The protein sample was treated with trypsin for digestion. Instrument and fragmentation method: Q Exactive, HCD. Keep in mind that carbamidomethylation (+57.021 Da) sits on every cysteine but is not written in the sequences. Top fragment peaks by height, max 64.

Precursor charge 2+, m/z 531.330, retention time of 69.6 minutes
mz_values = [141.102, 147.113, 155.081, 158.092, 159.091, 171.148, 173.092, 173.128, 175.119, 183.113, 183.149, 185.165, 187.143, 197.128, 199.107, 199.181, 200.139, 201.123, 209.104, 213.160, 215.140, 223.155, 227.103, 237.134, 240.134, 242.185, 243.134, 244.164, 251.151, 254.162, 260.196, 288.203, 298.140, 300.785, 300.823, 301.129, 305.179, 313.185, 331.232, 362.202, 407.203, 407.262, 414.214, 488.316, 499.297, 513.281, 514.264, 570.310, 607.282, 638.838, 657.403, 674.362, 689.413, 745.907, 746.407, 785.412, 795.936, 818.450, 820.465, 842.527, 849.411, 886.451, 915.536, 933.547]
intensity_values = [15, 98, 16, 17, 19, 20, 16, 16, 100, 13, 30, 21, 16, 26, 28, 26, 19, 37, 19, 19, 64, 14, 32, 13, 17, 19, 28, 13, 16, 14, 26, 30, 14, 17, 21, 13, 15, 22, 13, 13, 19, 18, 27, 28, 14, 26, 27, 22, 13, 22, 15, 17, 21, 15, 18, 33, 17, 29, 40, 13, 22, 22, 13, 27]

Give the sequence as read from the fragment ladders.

Precursor (2+) at m/z 531.330: neutral mass 1060.645 Da.

Starting from water plus a proton (19.018), the y series reads from the C-terminus:
y1 147.113: +128.095 = K
y2 260.196: +113.083 = L/I
y3 407.262: +147.066 = F
y5 657.403: +250.141 = maybe H + L/I; order not shown
y6 820.465: +163.062 = Y
y7 933.547: +113.082 = L/I
The gap from the last y ion to the whole peptide (MH+) is 128.11, which corresponds to K

We read the b series from the N-terminus, starting from a proton (1.007):
b2 242.185: +241.178 = maybe K + L/I; order not shown
b 915.536: +673.351 = a gap, not read here
Beyond the last b ion, up to the whole peptide (MH+, less water): 128.11 = K

That gives KLY[250.141 Da]FLK; these steps do not settle the rest. L = Leu or Ile.

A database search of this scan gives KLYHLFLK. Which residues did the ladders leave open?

HL accounts for the 250.141 gap (calc. 250.143).
The peptide's calculated mass is 1060.643 Da.

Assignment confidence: high
Peak assignments: 147.113 [y1], 242.185 [b2], 260.196 [y2], 407.262 [y3], 657.403 [y5], 820.465 [y6], 915.536 [b7], 933.547 [y7]